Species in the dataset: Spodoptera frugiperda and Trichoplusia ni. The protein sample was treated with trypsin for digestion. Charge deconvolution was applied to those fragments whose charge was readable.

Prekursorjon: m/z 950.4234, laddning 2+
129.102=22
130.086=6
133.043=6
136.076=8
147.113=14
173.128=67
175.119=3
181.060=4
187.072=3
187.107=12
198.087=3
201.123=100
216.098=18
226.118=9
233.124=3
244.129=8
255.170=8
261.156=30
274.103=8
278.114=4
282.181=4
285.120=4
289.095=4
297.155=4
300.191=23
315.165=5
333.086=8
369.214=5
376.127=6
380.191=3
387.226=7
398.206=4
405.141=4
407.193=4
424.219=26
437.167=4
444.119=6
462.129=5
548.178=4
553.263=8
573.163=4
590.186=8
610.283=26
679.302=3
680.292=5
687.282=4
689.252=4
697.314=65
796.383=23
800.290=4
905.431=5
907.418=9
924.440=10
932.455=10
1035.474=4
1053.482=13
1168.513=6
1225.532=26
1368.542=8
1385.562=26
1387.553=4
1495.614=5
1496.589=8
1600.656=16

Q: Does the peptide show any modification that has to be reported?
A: Yes, it is modified: carbamidomethylation on C6.

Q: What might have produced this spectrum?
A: SLVSQC[Carbamidomethyl]GDEQVSGEYNK (99%)

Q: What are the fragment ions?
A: 201.123 b2; 173.128 a2; 697.314 y6; 261.156 y2; 424.219 y3; 1385.562 y12; 1225.532 y11; 610.283 y5; 796.383 y7; 300.191 b3; 129.102 y1-H2O; 216.098 int(SQ); 1600.656 y14; 147.113 y1; 1053.482 y9; 187.107 int(VS); 924.440 y8; 907.418 y8-NH3; 274.103 int(SGE); 333.086 int(C[Carbamidomethyl]GD); 1368.542 y12-NH3; 244.129 y2-NH3; 1496.589 y13-NH3; 136.076 imm. Y; 553.263 y4; 387.226 b4; 1168.513 y10; 133.043 imm. C(cam); 130.086 y1-NH3; 376.127 int(SQC[Carbamidomethyl]); 369.214 b4-H2O; 1495.614 y13-H2O; 315.165 int(VSQ); 462.129 int(C[Carbamidomethyl]GDE); 680.292 y6-NH3; 407.193 y3-NH3; 297.155 int(VSQ-H2O); 437.167 int(SGEY); 278.114 int(YN); 289.095 int(QC[Carbamidomethyl]); 1035.474 y9-H2O; 282.181 b3-H2O; 187.072 int(GE); 198.087 int(SQ-H2O); 679.302 y6-H2O